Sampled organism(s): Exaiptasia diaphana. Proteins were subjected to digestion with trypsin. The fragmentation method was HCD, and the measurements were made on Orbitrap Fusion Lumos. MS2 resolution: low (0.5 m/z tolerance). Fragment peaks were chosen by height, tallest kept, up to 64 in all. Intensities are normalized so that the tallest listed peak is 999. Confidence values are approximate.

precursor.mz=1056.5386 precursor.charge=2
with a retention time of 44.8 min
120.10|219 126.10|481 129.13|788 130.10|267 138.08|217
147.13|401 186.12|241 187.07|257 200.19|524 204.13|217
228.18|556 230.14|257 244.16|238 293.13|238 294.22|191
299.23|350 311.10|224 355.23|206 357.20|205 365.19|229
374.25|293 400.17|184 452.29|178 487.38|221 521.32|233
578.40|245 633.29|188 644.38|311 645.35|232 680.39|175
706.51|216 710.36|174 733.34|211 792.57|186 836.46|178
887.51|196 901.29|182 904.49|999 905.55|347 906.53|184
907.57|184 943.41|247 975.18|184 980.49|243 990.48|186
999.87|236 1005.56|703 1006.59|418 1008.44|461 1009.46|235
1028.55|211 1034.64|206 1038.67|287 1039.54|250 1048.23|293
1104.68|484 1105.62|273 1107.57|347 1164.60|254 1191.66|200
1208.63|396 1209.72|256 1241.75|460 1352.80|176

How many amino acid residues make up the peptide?
The peptide is 19 residues long.

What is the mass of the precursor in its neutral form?
2111.063 Da [(m/z − 1.00728) × 2].

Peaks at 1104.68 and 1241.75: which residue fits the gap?
Here the gap is 137.07, a match for histidine (H) with its residue mass of 137.06.

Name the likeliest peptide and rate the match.
1) NLATEDVQHVTPTQGFNIK	99%

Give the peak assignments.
{"y8": 904.49, "y1-H2O": 129.13, "y9": 1005.56, "b2": 228.18, "a2": 200.19, "y10": 1104.68, "b9": 1008.44, "y11": 1241.75, "y9 M+1": 1006.59, "y1": 147.13, "b11": 1208.63, "b3": 299.23, "b10": 1107.57, "y8 M+1": 905.55, "b6": 644.38, "y3": 374.25, "y10 M+1": 1105.62, "b11 M+1": 1209.72, "y5": 578.40, "a9": 980.49, "b9 M+1": 1009.46, "y4": 521.32, "immonium F": 120.10, "y6": 706.51, "y3-NH3": 357.20, "b11-NH3": 1191.66, "y8-NH3": 887.51, "b9-H2O": 990.48, "y14^2+": 792.57, "b4": 400.17, "y16^2+": 907.57}

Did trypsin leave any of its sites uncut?
Count: 0.

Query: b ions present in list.
b2, b3, b4, b6, b9, b10 and b11.